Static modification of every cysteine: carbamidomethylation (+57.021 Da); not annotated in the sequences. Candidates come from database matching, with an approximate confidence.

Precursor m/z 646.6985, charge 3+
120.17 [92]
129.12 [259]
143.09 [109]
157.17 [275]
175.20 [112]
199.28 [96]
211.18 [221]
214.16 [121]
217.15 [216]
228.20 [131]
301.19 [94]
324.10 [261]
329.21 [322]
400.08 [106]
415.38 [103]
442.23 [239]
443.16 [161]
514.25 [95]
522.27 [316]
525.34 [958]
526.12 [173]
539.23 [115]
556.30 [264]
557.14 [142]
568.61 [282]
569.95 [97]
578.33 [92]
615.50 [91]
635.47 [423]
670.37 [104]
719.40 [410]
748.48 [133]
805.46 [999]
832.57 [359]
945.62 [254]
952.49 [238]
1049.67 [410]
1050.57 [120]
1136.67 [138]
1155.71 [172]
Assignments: 175.20 [y1 +R], 329.21 [y3 +PG], 442.23 [y4 +I], 556.30 [y5 +N], 719.40 [y6 +Y], 832.57 [y7 +I], 945.62 [y8 +I], 1155.71 [y10 +PI], 578.33 [y10²⁺], 748.48 [y14²⁺], 214.16 [b2 +(carb)-AV], 514.25 [b5 +NDA], 670.37 [b7 +VG], 805.46 [b15²⁺], 157.17 [y1-H2O], 539.23 [y5-NH3]
Assignment: (carb)-AVNDAVGIPIIIYNIPGR (likely, 80%) or something else (long shot, 20%)
Observed mass: 1937.074 Da

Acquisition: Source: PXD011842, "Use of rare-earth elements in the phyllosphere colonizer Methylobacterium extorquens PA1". The sample was prepared from Methylorubrum extorquens PA1. The sample: strain: PA1; material: bacterial cells. enzyme=trypsin. MS2 spectra: HCD, acquired on Orbitrap Fusion. Fragment m/z values are accurate only to about 0.5.